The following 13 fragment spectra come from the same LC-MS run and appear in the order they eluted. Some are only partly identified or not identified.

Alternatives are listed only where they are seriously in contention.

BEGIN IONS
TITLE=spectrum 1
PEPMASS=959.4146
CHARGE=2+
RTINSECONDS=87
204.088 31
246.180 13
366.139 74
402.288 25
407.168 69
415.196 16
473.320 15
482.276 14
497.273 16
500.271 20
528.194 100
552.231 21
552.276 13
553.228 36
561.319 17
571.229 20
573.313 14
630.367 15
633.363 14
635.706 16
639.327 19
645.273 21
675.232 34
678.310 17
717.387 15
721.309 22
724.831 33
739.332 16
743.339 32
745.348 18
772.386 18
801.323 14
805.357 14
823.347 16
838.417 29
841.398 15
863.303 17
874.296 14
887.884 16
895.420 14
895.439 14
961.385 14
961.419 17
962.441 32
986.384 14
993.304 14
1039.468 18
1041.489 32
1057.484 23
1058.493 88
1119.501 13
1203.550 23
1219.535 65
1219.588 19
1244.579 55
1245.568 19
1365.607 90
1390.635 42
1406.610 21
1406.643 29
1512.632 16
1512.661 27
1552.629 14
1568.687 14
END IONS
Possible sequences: none found

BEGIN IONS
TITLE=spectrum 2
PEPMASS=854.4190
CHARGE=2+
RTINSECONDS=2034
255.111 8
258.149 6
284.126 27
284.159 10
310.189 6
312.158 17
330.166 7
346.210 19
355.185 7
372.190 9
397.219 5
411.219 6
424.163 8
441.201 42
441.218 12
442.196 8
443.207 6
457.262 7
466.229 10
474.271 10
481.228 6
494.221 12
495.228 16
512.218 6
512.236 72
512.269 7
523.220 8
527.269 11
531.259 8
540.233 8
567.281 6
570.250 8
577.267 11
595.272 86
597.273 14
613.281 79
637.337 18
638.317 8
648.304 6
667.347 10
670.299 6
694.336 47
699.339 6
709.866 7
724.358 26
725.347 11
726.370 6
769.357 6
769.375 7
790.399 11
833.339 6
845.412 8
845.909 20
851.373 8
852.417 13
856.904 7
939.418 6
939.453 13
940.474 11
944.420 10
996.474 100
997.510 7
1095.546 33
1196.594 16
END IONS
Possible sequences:
- (-18.01)-ESIEATVGSQSYQQAK	70%
Annotated peaks: {"284.16": "a(3)", "312.16": "b(3)", "330.17": "int(SIE)", "346.21": "y(3)", "372.19": "int(VGSQ)", "441.20": "b(4)", "474.27": "y(4)", "494.22": "b(5)-18", "512.24": "b(5)", "595.27": "b(6)-18", "613.28": "b(6)", "637.34": "y(5)", "694.34": "b(7)-18", "724.36": "y(6)", "769.38": "b(8)", "790.40": "y(15)-17^2", "845.41": "precursor-18^2", "845.91": "precursor-17^2", "852.42": "y(7)", "939.45": "y(8)", "996.47": "y(9)", "1095.55": "y(10)", "1196.59": "y(11)"}

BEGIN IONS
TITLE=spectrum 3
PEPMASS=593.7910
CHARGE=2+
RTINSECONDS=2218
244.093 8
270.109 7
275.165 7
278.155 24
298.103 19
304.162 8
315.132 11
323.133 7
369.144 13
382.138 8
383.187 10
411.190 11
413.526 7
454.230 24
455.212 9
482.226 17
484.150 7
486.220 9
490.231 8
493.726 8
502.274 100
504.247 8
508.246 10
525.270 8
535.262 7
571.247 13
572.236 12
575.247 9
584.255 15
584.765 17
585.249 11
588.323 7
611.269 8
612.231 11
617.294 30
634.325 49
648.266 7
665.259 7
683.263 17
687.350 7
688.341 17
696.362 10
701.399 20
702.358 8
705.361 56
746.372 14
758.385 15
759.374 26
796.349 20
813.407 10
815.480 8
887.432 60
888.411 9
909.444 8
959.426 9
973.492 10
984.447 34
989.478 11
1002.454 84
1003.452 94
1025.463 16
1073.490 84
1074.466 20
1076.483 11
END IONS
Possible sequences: no peptide assigned

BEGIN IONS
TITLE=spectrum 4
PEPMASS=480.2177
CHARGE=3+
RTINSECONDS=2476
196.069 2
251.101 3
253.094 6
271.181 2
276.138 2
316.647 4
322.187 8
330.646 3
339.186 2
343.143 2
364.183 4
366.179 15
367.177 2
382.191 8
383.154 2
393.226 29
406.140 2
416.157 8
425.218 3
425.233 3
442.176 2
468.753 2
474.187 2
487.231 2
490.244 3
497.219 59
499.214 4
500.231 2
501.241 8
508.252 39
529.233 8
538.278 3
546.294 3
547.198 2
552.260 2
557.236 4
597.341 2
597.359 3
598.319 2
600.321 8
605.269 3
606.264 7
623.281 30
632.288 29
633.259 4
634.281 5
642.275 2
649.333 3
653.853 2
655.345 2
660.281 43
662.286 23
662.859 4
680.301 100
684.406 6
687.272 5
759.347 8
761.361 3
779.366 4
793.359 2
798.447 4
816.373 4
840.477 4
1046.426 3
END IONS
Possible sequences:
- MLHDYVGDDAFR	75%
Annotated peaks: {"253.09": "int(HD)", "322.19": "y(2)", "330.65": "b(5)^2", "364.18": "b(3)-18", "366.18": "int(LHD)", "382.19": "b(3)", "393.23": "y(3)", "416.16": "int(HDY)", "490.24": "y(4)-18", "497.22": "b(4)", "508.25": "y(4)", "529.23": "y(9)^2", "605.27": "y(5)-18", "623.28": "y(5)", "632.29": "a(5)", "642.28": "b(5)-18", "660.28": "b(5)", "662.29": "y(6)-18", "680.30": "y(6)", "759.35": "b(6)", "761.36": "y(7)-18", "779.37": "y(7)", "816.37": "b(7)", "1046.43": "b(9)"}

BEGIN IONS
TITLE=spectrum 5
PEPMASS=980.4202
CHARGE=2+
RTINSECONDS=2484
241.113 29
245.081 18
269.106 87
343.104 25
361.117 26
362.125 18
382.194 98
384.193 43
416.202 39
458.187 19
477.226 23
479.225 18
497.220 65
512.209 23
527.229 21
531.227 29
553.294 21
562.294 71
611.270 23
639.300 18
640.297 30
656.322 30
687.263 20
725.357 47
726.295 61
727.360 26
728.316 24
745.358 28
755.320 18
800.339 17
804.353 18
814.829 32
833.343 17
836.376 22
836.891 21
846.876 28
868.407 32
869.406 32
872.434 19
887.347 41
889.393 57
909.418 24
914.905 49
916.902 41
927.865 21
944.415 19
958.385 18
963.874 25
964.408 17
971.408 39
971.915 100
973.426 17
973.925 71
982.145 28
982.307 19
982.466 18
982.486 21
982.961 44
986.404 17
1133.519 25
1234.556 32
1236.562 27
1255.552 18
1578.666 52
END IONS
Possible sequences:
- MHIDGD(+57.02)TC(+57.02)TFYSNVSR	65%
- MHID(+57.02)GDTC(+57.02)TFYSNVSR	5%
Annotated peaks under the best match: {"241.11": "a(2)", "269.11": "b(2)", "382.19": "b(3)", "458.19": "int(IDGD(+57.02))", "497.22": "b(4)", "562.29": "y(5)", "725.36": "y(6)", "726.30": "b(6)", "872.43": "y(7)", "914.91": "y(15)^2", "971.41": "precursor-18^2", "971.92": "precursor-17^2", "1133.52": "y(9)", "1234.56": "y(10)", "1578.67": "y(13)"}

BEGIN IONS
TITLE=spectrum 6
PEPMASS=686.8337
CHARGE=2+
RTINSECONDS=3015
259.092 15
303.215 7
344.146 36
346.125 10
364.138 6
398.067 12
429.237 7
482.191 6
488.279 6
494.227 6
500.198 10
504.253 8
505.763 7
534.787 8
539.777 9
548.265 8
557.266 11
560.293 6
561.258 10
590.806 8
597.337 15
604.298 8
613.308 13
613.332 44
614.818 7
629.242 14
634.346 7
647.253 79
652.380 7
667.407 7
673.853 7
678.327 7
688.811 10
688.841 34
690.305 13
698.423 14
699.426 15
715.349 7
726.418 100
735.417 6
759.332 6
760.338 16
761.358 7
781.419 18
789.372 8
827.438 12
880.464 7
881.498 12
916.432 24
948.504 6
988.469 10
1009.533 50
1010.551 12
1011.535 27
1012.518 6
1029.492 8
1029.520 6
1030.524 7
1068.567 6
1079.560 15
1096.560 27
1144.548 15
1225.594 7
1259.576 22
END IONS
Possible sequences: no reliable match

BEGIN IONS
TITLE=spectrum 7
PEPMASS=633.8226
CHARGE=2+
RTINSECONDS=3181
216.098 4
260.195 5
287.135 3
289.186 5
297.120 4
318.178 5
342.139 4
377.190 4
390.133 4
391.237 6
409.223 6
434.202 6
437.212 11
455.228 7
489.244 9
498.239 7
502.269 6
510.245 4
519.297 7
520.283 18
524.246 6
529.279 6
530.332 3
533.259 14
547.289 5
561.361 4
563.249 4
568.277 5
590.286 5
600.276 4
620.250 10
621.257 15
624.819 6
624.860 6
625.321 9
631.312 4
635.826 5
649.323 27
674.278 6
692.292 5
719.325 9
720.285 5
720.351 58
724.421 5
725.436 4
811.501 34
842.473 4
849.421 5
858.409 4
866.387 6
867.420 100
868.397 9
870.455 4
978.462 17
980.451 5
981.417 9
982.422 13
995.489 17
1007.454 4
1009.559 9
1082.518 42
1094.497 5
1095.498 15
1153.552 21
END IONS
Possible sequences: unknown

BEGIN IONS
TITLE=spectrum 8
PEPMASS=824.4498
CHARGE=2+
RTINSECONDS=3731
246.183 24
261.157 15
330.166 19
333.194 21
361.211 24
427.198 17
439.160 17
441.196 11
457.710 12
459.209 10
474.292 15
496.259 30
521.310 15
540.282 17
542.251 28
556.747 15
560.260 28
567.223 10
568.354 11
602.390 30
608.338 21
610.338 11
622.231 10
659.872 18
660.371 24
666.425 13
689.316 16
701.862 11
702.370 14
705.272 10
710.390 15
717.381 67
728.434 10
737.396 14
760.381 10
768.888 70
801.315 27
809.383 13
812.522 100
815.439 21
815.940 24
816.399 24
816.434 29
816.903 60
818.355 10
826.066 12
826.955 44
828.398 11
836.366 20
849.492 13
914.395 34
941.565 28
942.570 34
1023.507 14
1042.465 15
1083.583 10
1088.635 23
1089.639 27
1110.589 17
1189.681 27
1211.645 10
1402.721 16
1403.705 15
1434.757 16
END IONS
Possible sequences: none found

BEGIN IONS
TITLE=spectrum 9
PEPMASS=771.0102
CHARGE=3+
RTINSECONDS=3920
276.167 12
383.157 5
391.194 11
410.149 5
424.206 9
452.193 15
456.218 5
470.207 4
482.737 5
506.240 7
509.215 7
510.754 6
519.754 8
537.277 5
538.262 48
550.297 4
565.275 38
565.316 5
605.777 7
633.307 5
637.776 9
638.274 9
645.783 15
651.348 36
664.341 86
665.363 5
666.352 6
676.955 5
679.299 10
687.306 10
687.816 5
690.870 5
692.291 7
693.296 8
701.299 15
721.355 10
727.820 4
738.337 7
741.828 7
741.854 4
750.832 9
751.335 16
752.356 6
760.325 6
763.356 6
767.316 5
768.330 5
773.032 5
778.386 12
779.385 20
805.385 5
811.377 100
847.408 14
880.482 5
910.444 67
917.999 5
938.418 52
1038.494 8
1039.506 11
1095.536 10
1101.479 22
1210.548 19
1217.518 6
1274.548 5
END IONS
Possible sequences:
- DAHQLVGGC(+57.02)YN(+0.98)GQVC(+57.02)IFDTR	95%
Modifications: carbamidomethylation on C9, deamidation on N11 and carbamidomethylation on C15
Monoisotopic mass: 2310.0158 Da
Matched intensity: 72%
Annotated peaks: {"276.17": "y(2)", "391.19": "y(3)", "452.19": "b(4)", "510.75": "y(8)-18^2", "519.75": "y(8)^2", "537.28": "a(5)", "538.26": "y(4)", "565.28": "b(5)", "605.78": "y(10)^2", "651.35": "y(5)", "664.34": "b(6)", "687.31": "y(11)^2", "692.29": "b(13)-18^2", "701.30": "b(13)^2", "721.36": "b(7)", "741.83": "b(14)-18^2", "750.83": "b(14)^2", "751.34": "b(14)^2 iso1", "767.32": "y(12)^2", "778.39": "b(8)", "811.38": "y(6)", "910.44": "y(7)", "938.42": "b(9)", "1038.49": "y(8)", "1095.54": "y(9)", "1101.48": "b(10)", "1210.55": "y(10)"}

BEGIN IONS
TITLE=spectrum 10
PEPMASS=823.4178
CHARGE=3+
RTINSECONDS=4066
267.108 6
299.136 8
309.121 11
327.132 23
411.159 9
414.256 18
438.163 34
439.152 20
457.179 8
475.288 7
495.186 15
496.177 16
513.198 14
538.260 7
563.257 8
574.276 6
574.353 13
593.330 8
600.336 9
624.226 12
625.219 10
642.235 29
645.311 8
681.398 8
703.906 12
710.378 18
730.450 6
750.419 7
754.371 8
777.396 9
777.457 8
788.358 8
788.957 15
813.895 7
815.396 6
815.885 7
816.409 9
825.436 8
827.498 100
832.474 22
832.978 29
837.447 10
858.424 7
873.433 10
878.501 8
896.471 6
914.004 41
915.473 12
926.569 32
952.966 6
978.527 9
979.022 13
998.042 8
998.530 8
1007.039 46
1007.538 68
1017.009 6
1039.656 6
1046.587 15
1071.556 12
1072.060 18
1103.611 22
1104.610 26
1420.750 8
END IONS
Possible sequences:
- (-18.01)-ENTEGEYSGIEHTIVPGVVQSIK	75%
Annotated peaks: {"267.11": "int(EH)", "299.14": "a(3)", "309.12": "b(3)-18", "327.13": "b(3)", "414.26": "y(8)^2", "438.16": "b(4)-18", "439.15": "b(4)-17", "475.29": "y(4)", "495.19": "b(5)-18", "496.18": "b(5)-17", "513.20": "b(5)", "574.35": "y(5)", "624.23": "b(6)-18", "625.22": "b(6)-17", "642.24": "b(6)", "703.91": "y(13)^2", "730.45": "y(7)", "788.96": "y(15)^2", "827.50": "y(8)", "832.47": "y(16)^2", "832.98": "y(16)^2 iso1", "914.00": "y(17)^2", "926.57": "y(9)", "978.53": "y(18)^2", "979.02": "y(18)^2 iso1", "998.04": "y(19)-18^2", "998.53": "y(19)-17^2", "1007.04": "y(19)^2", "1007.54": "y(19)^2 iso1", "1039.66": "y(10)", "1071.56": "y(20)^2", "1072.06": "y(20)^2 iso1"}

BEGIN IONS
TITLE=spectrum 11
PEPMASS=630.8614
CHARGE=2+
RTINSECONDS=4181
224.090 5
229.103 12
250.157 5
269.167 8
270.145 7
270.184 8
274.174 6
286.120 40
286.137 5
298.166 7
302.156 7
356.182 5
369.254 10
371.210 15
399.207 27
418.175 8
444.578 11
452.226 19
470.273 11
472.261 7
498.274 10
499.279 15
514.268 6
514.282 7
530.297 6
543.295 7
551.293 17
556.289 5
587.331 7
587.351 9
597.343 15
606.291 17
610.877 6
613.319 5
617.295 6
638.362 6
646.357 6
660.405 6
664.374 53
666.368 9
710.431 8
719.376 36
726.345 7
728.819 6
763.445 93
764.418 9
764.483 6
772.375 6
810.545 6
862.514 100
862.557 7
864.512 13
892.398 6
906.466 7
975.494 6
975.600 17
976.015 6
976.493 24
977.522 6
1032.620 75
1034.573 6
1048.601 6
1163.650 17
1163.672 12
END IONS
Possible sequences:
- PMGLVVLVNYR	99%
Modifications: none
Monoisotopic mass: 1259.7060 Da
Matched intensity: 57%
Annotated peaks: {"229.10": "b(2)", "286.12": "b(3)", "302.16": "int(MGL)", "371.21": "a(4)", "399.21": "b(4)", "452.23": "y(3)", "498.27": "b(5)", "551.29": "y(4)", "597.34": "b(6)", "664.37": "y(5)", "710.43": "b(7)", "763.45": "y(6)", "862.51": "y(7)", "975.60": "y(8)", "1032.62": "y(9)", "1163.65": "y(10)"}

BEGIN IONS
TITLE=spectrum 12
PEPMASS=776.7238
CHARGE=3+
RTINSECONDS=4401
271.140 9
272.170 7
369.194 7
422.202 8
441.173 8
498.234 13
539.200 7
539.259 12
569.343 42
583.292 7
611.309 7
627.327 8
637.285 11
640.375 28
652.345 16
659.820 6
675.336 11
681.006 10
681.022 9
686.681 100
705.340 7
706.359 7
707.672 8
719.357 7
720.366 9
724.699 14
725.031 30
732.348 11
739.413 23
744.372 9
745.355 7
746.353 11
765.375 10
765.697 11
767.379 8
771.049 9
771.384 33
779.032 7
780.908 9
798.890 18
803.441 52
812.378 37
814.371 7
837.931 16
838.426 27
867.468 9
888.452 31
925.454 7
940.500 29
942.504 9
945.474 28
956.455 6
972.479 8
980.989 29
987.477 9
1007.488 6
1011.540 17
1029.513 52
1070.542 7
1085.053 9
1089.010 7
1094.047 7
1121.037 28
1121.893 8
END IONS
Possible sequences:
- VGNPANTNC(+57.02)YILAHYAPSIPR	99%
Modifications: carbamidomethylation on C9
Monoisotopic mass: 2327.1481 Da
Matched intensity: 56%
Annotated peaks: {"271.14": "b(3)", "272.17": "y(2)", "422.20": "b(5)-17", "498.23": "int(PANTN)", "569.34": "y(5)", "637.29": "b(7)-17", "640.38": "y(6)", "686.68": "y(18)^3", "724.70": "y(19)^3", "725.03": "y(19)^3 iso1", "771.05": "precursor-17^3", "780.91": "y(13)^2", "803.44": "y(7)", "837.93": "y(14)^2", "838.43": "y(14)^2 iso1", "888.45": "y(15)^2", "940.50": "y(8)", "945.47": "y(16)^2", "972.48": "y(17)-17^2", "980.99": "y(17)^2", "1011.54": "y(9)", "1029.51": "y(18)^2"}

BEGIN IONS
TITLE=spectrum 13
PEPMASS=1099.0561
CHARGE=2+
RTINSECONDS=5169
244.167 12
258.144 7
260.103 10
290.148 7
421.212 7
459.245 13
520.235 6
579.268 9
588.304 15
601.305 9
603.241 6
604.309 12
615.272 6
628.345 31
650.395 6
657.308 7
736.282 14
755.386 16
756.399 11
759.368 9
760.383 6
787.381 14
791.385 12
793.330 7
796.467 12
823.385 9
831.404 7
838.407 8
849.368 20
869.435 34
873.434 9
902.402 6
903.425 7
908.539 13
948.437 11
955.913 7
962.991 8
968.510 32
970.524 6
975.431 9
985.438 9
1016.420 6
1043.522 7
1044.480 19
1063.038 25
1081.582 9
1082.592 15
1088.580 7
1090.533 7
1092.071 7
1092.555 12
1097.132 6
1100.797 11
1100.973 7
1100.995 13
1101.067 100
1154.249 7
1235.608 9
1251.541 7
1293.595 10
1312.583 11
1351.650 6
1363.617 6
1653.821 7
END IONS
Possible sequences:
- C(+57.02)IGVLEWDAAIVNPEGIDPK picked at isotope +1	90%
Modifications: carbamidomethylation on C1
Monoisotopic mass: 2195.0933 Da
Matched intensity: 19%
Annotated peaks: {"244.17": "y(2)", "755.39": "y(7)", "869.44": "y(8)", "968.51": "y(9)", "1044.48": "b(9)", "1081.58": "y(10)", "1082.59": "y(10) iso1", "1653.82": "y(15)"}

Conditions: Sample: Adineta vaga. Conditions of this sample: material: whole animal soluble protein extract. Digestion of the proteins employed trypsin. What were the spectra measured on? timsTOF Pro.